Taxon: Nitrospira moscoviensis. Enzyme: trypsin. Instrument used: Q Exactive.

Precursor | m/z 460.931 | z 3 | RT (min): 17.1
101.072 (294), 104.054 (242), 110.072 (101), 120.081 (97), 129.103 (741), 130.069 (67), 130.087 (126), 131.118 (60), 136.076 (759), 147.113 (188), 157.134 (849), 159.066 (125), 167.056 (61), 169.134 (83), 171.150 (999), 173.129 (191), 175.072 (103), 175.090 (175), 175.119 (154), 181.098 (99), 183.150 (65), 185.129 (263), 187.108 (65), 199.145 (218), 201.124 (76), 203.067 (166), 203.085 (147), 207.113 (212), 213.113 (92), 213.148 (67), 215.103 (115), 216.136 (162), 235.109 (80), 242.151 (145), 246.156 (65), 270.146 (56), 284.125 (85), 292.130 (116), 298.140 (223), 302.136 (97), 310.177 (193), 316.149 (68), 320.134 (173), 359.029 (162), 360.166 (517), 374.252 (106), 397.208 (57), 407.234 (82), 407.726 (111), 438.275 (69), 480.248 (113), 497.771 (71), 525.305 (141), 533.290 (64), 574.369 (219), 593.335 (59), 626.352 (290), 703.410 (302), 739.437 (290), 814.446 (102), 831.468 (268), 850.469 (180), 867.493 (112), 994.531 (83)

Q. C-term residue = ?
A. Lysine (K).

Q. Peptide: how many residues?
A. The peptide has 12 residues.

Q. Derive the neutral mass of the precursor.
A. The value is 1379.771 Da, the product of (m/z − 1.00728) and 3.

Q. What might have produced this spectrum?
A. VVDSLQLTSKYK
Assignment confidence: near certain

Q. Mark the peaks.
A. 101.072 imm. Q | 129.103 y1-H2O | 130.087 y1-NH3 | 136.076 imm. Y | 147.113 y1 | 171.150 a2 | 199.145 b2 | 284.125 VDS-H2O internal | 298.140 DSL-H2O internal | 302.136 VDS internal | 310.177 y2 | 316.149 DSL internal | 438.275 y3 | 480.248 TSKY internal | 525.305 y4 | 626.352 y5 | 739.437 y6 | 850.469 y7-NH3 | 867.493 y7

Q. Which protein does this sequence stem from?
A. Peroxiredoxin (bcp3, A0A0K2GCR5), residues 153 to 164.

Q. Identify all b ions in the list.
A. b2.

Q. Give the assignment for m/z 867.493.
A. m/z 867.493: y7, the last 7 residues (QLTSKYK), charge 1+.

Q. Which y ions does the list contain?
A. y1, y2, y3, y4, y5, y6 and y7.